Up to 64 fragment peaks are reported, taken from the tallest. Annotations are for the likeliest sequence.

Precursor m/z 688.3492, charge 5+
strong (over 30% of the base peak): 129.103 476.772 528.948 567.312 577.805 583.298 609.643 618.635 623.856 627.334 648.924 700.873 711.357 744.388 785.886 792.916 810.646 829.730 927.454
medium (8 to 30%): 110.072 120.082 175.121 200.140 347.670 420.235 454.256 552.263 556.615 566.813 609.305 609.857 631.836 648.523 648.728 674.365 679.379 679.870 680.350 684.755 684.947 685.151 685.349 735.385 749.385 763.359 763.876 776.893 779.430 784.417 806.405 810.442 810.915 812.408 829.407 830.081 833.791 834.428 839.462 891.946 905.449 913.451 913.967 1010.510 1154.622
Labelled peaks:
  792.916 y14 2+
  744.388 y13 2+
  785.886 b14 2+
  528.948 y14 3+
  700.873 y12 2+
  927.454 b16 2+
  577.805 y10 2+
  476.772 y8 2+
  711.357 y6
  627.334 y11 2+
  583.298 y5
  648.924 y28 5+ 13C2
  618.635 b16 3+
  200.140 b2
  684.947 parent-NH3 5+
  829.407 b22 3+
  556.615 b15 3+
  175.121 y1
  839.462 y7
  120.082 imm(F)
  685.151 parent-NH3 5+ 13C
  648.728 y28 5+ 13C
  834.428 b15 2+
  420.235 y7 2+
  566.813 b10 2+
  454.256 y4
  110.072 imm(H)
  685.349 parent-NH3 5+ 13C2
  684.755 parent-H2O 5+
  776.893 b14-H2O 2+
  1010.510 b18-H2O 2+
  735.385 y13-H2O 2+
  648.523 y28 5+
  347.670 y6-NH3 2+
Candidates, best first:
* AKHQTPLLDQLETGPWPSFVSDIKQEAAHR with a potassium ion in place of a proton (+37.956 Da); the site is not settled - 90%
Protein: Dissimilatory-type sulfite reductase subunit alpha (dsrA, A0A4P6I528)

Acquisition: Recorded for this sample: material: cells; genotype: wild type; treatment: electron donor: ethanol; dose: 20 mM; medium: sulfate basal medium with cobalt and vitamin B12; time: mid-exponential phase. Protein digestion was performed with trypsin. Run on Orbitrap Exploris 480, fragmented with HCD.